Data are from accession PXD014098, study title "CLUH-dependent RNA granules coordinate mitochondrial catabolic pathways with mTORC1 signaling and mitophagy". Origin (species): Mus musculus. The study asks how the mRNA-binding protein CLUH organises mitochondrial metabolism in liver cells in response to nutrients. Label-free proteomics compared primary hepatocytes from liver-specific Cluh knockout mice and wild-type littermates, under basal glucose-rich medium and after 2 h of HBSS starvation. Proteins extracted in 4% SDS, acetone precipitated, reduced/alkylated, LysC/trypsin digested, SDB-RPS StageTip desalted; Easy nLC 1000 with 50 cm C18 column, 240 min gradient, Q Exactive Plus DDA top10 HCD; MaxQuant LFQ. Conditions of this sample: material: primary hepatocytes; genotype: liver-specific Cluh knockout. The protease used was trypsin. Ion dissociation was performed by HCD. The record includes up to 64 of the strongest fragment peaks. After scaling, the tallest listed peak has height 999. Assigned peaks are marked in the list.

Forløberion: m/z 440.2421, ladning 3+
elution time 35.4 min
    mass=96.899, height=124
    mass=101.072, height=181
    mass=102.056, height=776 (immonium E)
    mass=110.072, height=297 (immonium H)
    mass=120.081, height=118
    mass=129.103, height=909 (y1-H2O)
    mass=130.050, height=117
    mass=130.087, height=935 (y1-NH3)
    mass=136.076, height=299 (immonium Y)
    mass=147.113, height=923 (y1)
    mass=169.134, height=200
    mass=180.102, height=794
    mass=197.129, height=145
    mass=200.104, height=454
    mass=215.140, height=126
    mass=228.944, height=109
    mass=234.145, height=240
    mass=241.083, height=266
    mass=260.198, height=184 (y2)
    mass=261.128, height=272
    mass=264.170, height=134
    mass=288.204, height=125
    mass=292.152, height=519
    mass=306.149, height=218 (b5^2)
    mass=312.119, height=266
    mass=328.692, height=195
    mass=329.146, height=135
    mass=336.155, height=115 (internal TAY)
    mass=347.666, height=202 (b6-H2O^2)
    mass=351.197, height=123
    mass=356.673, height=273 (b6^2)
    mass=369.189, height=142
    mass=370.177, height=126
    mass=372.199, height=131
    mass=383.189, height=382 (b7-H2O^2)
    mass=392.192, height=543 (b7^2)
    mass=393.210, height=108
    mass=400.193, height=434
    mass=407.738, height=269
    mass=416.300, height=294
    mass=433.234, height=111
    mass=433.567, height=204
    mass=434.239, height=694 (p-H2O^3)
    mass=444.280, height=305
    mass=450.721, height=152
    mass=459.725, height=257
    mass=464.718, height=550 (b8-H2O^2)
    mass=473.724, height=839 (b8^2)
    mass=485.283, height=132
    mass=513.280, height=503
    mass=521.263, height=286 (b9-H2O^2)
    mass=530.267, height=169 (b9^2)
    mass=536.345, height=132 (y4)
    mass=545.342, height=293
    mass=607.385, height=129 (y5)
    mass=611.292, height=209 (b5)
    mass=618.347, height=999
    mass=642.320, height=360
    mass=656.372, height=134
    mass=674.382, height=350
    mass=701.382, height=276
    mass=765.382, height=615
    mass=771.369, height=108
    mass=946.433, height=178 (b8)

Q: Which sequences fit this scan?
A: STREHTAYLIK
P(correct): 0.99
Other candidates: none

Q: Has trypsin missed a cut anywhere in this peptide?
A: No cut occurred after R3, so the count is 1.

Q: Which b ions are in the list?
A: b5, b6, b7, b8 and b9.